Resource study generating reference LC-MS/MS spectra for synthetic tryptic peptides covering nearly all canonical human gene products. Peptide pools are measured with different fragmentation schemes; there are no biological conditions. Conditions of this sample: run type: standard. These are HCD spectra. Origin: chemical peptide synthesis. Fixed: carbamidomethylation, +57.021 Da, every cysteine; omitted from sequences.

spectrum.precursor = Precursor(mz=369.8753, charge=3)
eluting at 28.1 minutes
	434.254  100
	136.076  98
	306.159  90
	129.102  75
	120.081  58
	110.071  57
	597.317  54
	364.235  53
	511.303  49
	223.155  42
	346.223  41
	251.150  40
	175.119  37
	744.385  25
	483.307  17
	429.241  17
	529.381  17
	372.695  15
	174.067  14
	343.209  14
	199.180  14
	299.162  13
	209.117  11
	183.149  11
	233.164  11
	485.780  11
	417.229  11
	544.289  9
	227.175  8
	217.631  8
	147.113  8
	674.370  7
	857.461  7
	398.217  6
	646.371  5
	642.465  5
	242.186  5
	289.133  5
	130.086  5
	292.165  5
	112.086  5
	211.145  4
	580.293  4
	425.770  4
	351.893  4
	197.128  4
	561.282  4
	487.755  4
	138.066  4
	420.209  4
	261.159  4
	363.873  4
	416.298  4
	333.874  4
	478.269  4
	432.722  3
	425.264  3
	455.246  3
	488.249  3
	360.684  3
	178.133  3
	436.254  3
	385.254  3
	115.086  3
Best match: HILFYKMR
Est. probability: 99%
Modifications: none
Formula: C53H82N14O10S
Measured neutral mass: 1106.604 Da
Residues the ladder does not order: none
Peak identities: y_3 at 434.254, imm Y at 136.076, y_2 at 306.159, imm F at 120.081, imm H at 110.071, y_4 at 597.317, b_3 at 364.235, b_4 at 511.303, a_2 at 223.155, b_3-H2O at 346.223, b_2 at 251.150, y_1 at 175.119, y_5 at 744.385, a_4 at 483.307, y_6++ at 429.241, y_5++ at 372.695, internal IL-CO at 199.180, y_4++ at 299.162, y_3-NH3++ at 209.117, internal LF-CO at 233.164, y_7++ at 485.780, y_3-NH3 at 417.229, internal IL at 227.175, y_3++ at 217.631, b_5 at 674.370, a_5 at 646.371, y_2-NH3 at 289.133, internal YK at 292.165, imm R-NH3 at 112.086, y_4-NH3 at 580.293, internal LF at 261.159, precursor-H2O+++ at 363.873